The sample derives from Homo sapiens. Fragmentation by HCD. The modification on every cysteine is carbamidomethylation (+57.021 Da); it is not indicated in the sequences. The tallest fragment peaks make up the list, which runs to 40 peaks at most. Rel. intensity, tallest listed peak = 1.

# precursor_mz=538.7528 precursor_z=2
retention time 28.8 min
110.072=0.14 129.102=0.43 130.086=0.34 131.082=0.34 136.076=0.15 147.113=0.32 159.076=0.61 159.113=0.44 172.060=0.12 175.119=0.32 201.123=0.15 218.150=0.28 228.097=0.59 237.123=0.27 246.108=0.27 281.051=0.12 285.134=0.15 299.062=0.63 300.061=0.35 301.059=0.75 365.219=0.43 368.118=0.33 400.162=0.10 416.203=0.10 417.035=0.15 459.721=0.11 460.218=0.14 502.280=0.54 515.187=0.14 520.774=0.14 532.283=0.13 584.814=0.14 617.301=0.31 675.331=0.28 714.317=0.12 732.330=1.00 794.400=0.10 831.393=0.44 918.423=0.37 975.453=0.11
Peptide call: TGSVDDHFAK - 0.99
Modifications: none
Formula: C46H69N13O17
Calculated mass: 1075.4934 Da
Share of listed intensity explained: 65%
Backbone bonds with an ion: 9 of 9
Organism: Homo sapiens
Precursor neutral mass: 1075.491 Da
Order not shown by the fragments: none
Peaks accounted for:
110.072 immonium H
129.102 y1-H2O
130.086 y1-NH3
131.082 a2
147.113 y1
159.076 b2
201.123 y2-NH3
218.150 y2
228.097 b3-H2O
246.108 b3
285.134 int. HF
365.219 y3
368.118 int. DDH
400.162 int. DHF
416.203 y7²⁺
459.721 y8²⁺
502.280 y4
515.187 int. DDHF
617.301 y5
714.317 y6-H2O
732.330 y6
831.393 y7
918.423 y8
975.453 y9